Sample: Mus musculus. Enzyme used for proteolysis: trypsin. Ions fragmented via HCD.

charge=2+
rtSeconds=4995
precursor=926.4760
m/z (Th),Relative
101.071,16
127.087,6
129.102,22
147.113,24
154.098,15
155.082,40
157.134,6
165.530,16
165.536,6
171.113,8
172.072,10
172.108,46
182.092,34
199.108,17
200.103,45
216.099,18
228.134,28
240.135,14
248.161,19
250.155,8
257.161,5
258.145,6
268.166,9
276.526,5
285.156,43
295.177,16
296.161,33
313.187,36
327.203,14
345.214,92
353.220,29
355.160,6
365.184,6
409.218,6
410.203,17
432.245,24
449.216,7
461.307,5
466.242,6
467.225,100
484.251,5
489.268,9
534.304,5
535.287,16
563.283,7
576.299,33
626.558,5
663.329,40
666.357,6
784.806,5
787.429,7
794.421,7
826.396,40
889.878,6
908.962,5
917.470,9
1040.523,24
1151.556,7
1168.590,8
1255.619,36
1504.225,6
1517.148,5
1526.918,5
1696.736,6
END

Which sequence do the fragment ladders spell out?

A neutral mass of 1850.937 Da follows from the precursor at m/z 926.4760 with charge 2+.

y series, reading in from the C-terminus, initial value water plus a proton (19.018):
y1 147.113: +128.095 = K
y2 248.161: +101.048 = T
y3 345.214: +97.053 = P
y4 432.245: +87.031 = S
y5 489.268: +57.023 = G
y6 576.299: +87.031 = S
y7 663.329: +87.030 = S
y8 826.396: +163.067 = Y
y10 1040.523: +214.127 = a gap that fits L/I + T (order open)
y11 1168.590: +128.067 = Q
y12 1255.619: +87.029 = S
The last y ion falls 596.33 short of MH+, which corresponds to an unassigned stretch

The b series goes from the N-terminus, and its starting value is a proton (1.007):
b2 200.103: +199.096 = a gap that fits A + Q (order open)
b3 313.187: +113.084 = L/I
b5 484.251: +171.064 = a gap that fits G + N (order open)

The complement of y 1255.619 lies 113.08 from b 484.251: L/I

Combined: <199.096>L<171.064>LSQ<214.127>YSSGSPTK. These steps give only the mass of each gap. L stands for leucine or isoleucine, which have the same mass.

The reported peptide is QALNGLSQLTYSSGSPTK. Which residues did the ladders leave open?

The gap of 199.096 is QA, calculated 199.096.
The gap of 171.064 is NG, calculated 171.064.
The gap of 214.127 is LT, calculated 214.132.
Peptide mass: 1850.937 Da (calculated).

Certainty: confident
Peak annotations:
147.113 y1
248.161 y2
345.214 y3
432.245 y4
489.268 y5
576.299 y6
663.329 y7
826.396 y8
1040.523 y10
1168.590 y11
1255.619 y12
200.103 b2
313.187 b3
484.251 b5
129.102 y1-H2O
327.203 y3-H2O
1151.556 y11-NH3
182.092 b2-H2O
295.177 b3-H2O
296.161 b3-NH3
409.218 b4-H2O
410.203 b4-NH3
466.242 b5-H2O
467.225 b5-NH3
666.357 b7-H2O
794.421 b8-H2O
101.071 a1
172.108 a2
917.470 parent-H2O++
171.113 internal-GL
172.072 internal-NG
199.108 internal-PT
216.099 internal-SQ
228.134 internal-LN
240.135 internal-GLS-H2O
258.145 internal-GLS
285.156 internal-LNG